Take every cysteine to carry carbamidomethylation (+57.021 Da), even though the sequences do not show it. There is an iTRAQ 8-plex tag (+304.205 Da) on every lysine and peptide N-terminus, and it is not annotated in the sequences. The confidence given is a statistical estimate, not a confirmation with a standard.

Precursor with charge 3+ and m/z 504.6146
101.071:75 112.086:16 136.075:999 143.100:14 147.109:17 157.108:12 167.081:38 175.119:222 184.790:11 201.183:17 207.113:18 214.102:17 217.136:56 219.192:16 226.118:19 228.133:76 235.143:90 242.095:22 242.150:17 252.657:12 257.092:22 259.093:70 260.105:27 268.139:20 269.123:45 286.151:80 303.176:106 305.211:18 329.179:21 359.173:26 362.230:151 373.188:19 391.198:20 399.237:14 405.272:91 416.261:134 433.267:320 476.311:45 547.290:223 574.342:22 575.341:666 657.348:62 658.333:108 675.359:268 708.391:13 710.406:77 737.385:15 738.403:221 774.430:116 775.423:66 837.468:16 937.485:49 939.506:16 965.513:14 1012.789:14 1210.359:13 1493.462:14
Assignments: 175.119 = y1+ +R | 303.176 = y2+ +Q | 416.261 = y3+ +I | 547.290 = y4+ +M | 675.359 = y5+ +Q | 774.430 = y6+ +V | 937.485 = y7+ +Y | 362.230 = b1+ +G | 433.267 = b2+ +A | 575.341 = b4+ +AA | 738.403 = b5+ +Y | 837.468 = b6+ +V | 965.513 = b7+ +Q | 157.108 = y1-H2O+ | 286.151 = y2-NH3+ | 399.237 = y3-NH3+ | 658.333 = y5-NH3+ | 405.272 = a2+ | 476.311 = a3+ | 710.406 = a5+ | 228.133 = int. VQ | 242.150 = int. IQ | 260.105 = int. QM | 359.173 = int. VQM | 373.188 = int. QMI | 391.198 = int. YVQ | 101.071 = Imm-Q | 112.086 = Imm-R-NH3 | 136.075 = Imm-Y | 305.211 = tag ion
Likeliest peptide: GAAAYVQMIQR
Confidence: 99%
Other candidates: n/a
Chemical formula: C59[13C]7H110N19[15N]O18S; Bond coverage: 9 of 10; Order not fixed by the main ion series: none

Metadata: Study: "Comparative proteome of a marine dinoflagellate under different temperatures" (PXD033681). The origin of the sample is Prorocentrum donghaiense. Sample conditions: material: cells; medium: K medium in filtered seawater (30 psu); itraq mix: 19, 22, 25 and 28 °C, two biological replicates each. The peptides come from proteins digested with trypsin. Fragment spectra were generated by HCD and measured on Q Exactive.